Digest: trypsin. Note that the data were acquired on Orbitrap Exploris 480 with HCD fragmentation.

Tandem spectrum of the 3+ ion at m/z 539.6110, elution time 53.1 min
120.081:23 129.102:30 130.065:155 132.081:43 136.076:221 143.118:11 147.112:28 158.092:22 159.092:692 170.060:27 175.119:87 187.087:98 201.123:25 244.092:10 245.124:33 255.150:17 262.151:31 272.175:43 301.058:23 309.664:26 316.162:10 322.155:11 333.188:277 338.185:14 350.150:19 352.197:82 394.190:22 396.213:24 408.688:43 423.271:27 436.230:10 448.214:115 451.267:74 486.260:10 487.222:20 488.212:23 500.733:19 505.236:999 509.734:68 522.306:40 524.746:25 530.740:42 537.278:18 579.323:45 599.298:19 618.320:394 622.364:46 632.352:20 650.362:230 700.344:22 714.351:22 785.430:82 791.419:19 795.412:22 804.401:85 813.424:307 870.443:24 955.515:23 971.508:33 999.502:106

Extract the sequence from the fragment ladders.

Neutral precursor mass: 1615.811 Da, from m/z 539.6110 at charge 3+.

The y series goes from the C-terminus, and its starting value is water plus a proton (19.018):
y1 175.119: +156.101 = R
y2 262.151: +87.032 = S
y3 333.188: +71.037 = A
y4 448.214: +115.026 = D
y5 505.236: +57.022 = G
y6 618.320: +113.084 = L/I
y7 804.401: +186.081 = W
MH+ - last y ion: 812.42 = a gap, not read here

b series, read from the N-terminus, beginning at a proton (1.007):
b(n) 352.197: +351.190 = a gap, not read here
b(n) 451.267: +99.070 = V
b(n) 522.306: +71.039 = A
b(n) 579.323: +57.017 = G
b(n) 650.362: +71.039 = A
b(n) 813.424: +163.062 = Y
b(n) 999.502: +186.078 = W

Sequence with mass gaps: {351.190}VAGAYWLGDASR. I and L are not distinguished.

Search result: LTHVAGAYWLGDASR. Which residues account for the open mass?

- LTH: calculated 351.191, observed 351.190
Total: 1615.811 Da calculated, 1615.811 Da from the precursor.

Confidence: 0.99
Assignments: 175.119 = y1; 262.151 = y2; 333.188 = y3; 448.214 = y4; 505.236 = y5; 618.320 = y6; 309.664 = y6^2+; 804.401 = y7; 352.197 = b3; 451.267 = b4; 522.306 = b5; 579.323 = b6; 650.362 = b7; 813.424 = b8; 999.502 = b9; 158.092 = y1-NH3; 245.124 = y2-NH3; 316.162 = y3-NH3; 487.222 = y5-H2O; 488.212 = y5-NH3; 394.190 = y7-NH3^2+; 632.352 = b7-H2O; 795.412 = b8-H2O; 423.271 = a4; 622.364 = a7; 785.430 = a8; 971.508 = a9; 244.092 = internal GDA; 322.155 = internal YW-CO; 338.185 = internal THV; 350.150 = internal YW; 136.076 = imm Y; 159.092 = imm W